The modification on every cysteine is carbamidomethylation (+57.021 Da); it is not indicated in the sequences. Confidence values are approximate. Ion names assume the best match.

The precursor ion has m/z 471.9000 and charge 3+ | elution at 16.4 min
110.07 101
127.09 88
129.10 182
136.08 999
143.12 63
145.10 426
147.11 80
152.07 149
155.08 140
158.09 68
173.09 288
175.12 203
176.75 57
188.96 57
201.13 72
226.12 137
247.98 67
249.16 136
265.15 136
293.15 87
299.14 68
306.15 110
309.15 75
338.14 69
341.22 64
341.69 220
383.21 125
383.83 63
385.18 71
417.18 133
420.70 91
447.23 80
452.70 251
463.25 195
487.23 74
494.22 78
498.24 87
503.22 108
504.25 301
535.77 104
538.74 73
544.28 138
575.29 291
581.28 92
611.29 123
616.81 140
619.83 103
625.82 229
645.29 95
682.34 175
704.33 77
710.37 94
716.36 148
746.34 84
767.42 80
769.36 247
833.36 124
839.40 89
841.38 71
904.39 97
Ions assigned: y1+ 175.12 | y4+ 447.23 | y5+ 504.25 | y6+ 575.29 | y7+ 704.33 | y10++ 544.28 | y11++ 625.82 | b4+ 611.29 | b4++ 306.15 | b5+ 710.37 | b6+ 839.40 | y1-NH3+ 158.09 | y5-NH3+ 487.23 | y10-NH3++ 535.77 | y11-H2O++ 616.81 | a2+ 299.14 | imm(Y) 136.08
Likeliest peptide: YYRQVEAGNTGR, near certain, 99%
Molecular formula: C60H92N20O20
Monoisotopic mass: 1412.6797 Da
Mass error: -1.1 ppm
Explained intensity: 38%
Backbone bonds with an ion: 8 of 11
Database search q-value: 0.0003
From protein: Epidermal growth factor receptor substrate 15 (Eps15, P42567)
Taxon: Mus musculus
Observed mass: 1412.678 Da

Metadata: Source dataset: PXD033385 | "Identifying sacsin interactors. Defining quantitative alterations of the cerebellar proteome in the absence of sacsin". Species listed for the study: Homo sapiens and Mus musculus. Sample conditions: strain: C57BL/6; material: cerebellum; genotype: wild type; extract: whole tissue lysate (8 M urea); method: Orbitrap Exploris 480. Proteins were proteolysed with trypsin. Peptide fragmentation: HCD.